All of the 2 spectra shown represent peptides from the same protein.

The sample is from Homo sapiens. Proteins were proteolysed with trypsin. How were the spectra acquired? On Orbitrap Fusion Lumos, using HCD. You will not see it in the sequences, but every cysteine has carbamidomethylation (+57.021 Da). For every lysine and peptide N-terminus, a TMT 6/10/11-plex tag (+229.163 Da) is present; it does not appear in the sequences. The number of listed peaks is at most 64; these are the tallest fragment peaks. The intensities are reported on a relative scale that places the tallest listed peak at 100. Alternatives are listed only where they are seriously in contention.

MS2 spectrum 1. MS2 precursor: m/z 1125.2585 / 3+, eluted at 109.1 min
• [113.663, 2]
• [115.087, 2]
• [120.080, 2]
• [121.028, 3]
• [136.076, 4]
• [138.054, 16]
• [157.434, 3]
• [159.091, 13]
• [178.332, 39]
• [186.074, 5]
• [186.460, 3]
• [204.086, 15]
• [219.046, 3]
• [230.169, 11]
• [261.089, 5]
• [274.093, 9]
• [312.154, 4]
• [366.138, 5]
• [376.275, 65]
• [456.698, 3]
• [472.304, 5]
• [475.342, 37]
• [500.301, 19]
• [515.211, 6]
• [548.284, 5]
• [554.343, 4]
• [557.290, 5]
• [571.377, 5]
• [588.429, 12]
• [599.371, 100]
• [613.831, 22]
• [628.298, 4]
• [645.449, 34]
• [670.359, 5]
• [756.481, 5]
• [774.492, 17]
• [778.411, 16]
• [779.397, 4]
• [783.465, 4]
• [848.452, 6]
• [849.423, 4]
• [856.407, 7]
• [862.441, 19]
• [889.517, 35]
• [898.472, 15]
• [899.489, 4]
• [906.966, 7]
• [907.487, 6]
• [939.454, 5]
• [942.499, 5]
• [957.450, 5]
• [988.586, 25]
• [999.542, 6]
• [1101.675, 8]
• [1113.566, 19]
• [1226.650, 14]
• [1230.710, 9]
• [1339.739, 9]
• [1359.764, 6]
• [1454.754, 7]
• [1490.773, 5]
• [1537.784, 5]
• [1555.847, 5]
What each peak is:
376.275 y1 +K
475.342 y2 +V
588.429 y3 +L
645.449 y4 +G
774.492 y5 +E
889.517 y6 +D
988.586 y7 +V
1101.675 y8 +L
1230.710 y9 +E
1359.764 y10 +E
1490.773 y11 +M
500.301 b3 +GNV
599.371 b4 +V
783.465 b6 +PS
898.472 b7 +D
999.542 b8 +T
1113.566 b9 +N
1226.650 b10 +I
1339.739 b11 +L
1454.754 b12 +D
1555.847 b13 +T
756.481 y5-H2O
1537.784 b13-H2O
472.304 a3
571.377 a4
261.089 int. ME
515.211 int. PSDTN
159.091 Imm-W
230.169 whole tag
Leading candidate: GNVVPSDTNILDTWAAMEELVDEGLVK (0.99)

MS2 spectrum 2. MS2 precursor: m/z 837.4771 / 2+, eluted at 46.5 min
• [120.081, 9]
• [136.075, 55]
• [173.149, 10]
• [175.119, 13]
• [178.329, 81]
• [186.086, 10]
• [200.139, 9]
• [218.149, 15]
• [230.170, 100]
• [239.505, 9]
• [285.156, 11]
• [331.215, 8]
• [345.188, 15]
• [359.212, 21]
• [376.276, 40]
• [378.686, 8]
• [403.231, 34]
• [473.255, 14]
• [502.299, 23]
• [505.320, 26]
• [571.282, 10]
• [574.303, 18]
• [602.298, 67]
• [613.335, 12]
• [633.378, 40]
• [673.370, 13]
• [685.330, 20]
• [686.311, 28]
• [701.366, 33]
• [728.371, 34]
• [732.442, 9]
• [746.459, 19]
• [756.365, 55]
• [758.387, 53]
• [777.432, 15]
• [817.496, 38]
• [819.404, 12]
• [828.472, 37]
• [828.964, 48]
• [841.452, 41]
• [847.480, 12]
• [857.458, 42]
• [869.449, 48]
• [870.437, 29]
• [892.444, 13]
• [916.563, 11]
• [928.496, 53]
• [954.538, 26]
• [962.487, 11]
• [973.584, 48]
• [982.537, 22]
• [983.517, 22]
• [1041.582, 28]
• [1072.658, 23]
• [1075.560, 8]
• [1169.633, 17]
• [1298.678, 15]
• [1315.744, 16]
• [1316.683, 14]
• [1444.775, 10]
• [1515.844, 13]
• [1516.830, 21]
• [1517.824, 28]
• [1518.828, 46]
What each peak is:
376.276 y1 +K
505.320 y2 +E
633.378 y3 +Q
746.459 y4 +I
817.496 y5 +A
916.563 y6 +V
973.584 y7 +G
1072.658 y8 +V
1315.744 y10 +NE
359.212 b1 +E
473.255 b2 +N
602.298 b3 +E
701.366 b4 +V
758.387 b5 +G
857.458 b6 +V
928.496 b7 +A
1041.582 b8 +I
1169.633 b9 +Q
1298.678 b10 +E
331.215 a1
574.303 a3
673.370 a4
828.472 prec-H2O++
828.964 prec-NH3++
230.170 whole tag
Leading candidate: ENEVGVAIQEK (0.99)

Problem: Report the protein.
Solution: Aldo-keto reductase family 1 member B1 (AKR1B1, P15121).

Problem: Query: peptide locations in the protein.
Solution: ENEVGVAIQEK (52-62), GNVVPSDTNILDTWAAMEELVDEGLVK (129-155).

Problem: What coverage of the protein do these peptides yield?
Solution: Residue count: 38 covered of 316 total (12%).